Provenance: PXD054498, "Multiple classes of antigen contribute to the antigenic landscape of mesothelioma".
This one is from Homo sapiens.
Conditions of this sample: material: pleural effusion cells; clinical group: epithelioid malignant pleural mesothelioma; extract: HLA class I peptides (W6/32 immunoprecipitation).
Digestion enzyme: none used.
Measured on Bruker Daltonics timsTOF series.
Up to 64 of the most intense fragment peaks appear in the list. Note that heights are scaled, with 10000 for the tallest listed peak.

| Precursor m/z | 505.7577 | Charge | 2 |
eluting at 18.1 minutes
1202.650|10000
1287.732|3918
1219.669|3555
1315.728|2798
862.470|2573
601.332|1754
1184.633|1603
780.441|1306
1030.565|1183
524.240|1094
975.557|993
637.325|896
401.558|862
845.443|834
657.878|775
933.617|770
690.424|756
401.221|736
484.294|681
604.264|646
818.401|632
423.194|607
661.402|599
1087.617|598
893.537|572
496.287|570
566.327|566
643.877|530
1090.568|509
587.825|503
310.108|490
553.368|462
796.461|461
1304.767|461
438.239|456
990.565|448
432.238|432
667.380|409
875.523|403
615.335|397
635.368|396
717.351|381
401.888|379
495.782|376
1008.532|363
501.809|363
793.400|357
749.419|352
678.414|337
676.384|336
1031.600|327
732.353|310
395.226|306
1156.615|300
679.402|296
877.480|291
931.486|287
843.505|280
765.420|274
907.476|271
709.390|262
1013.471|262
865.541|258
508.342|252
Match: TEALVSMIF (0.90)
Chemical formula: C46H75N9O14S | Error: -14.4 ppm | Bond coverage: 5 of 8 | Organism: Homo sapiens | Measured neutral mass: 1009.501 Da
What each peak is: 709.390 -> y6+ | 780.441 -> y7+ | 601.332 -> b6+ | 732.353 -> b7+ | 845.443 -> b8+ | 496.287 -> b5-H2O+
Likely co-fragmented peptide: GTSKLNYLD (2+), giving 524.240 -> y4+ | 637.325 -> y5+ | 765.420 -> y6+ | 877.480 -> b8+